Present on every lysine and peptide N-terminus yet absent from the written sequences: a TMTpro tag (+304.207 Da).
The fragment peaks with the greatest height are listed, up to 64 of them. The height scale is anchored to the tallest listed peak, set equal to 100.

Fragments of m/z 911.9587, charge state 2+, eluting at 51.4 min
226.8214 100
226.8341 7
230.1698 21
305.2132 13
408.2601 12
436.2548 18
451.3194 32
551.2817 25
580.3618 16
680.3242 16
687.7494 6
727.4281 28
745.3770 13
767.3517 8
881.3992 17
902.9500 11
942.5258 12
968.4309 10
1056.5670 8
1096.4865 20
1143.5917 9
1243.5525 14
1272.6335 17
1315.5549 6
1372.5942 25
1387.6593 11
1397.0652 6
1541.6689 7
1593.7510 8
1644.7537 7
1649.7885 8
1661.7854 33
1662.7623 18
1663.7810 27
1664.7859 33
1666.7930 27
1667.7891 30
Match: MDESNSQFEK (firm, 99%)
Chemical formula: C65[13C]14H125N15[15N]4O27S; Monoisotopic mass: 1821.9064 Da; Explained intensity: 47%; Cleavages seen: 9 of 9; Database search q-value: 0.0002; Protein: Isopentenyl-diphosphate delta-isomerase (fni, Q6MMK2); Residues: 1-10
Peak annotations: 451.3194: y1 +K; 580.3618: y2 +E; 727.4281: y3 +F; 942.5258: y5 +SQ; 1056.5670: y6 +N; 1143.5917: y7 +S; 1272.6335: y8 +E; 1387.6593: y9 +D; 436.2548: b1 +M; 551.2817: b2 +D; 680.3242: b3 +E; 767.3517: b4 +S; 881.3992: b5 +N; 968.4309: b6 +S; 1096.4865: b7 +Q; 1243.5525: b8 +F; 1372.5942: b9 +E; 408.2601: a1; 902.9500: prec-H2O++; 305.2132: intact tag

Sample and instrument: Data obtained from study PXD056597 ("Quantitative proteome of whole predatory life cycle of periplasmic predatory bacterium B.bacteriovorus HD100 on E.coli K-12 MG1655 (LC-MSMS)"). The sample was prepared from Bdellovibrio bacteriovorus HD100. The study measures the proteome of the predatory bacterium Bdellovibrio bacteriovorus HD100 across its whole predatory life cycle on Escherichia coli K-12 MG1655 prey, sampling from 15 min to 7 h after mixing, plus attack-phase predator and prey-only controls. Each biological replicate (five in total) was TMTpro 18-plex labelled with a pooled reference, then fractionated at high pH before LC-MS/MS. Recorded for this sample: strain: HD100 and K-12 MG1655; material: cell pellet; genotype: wild type; medium: Ca/HEPES buffer. Digestion enzyme: trypsin. Instrument = Orbitrap Fusion Lumos.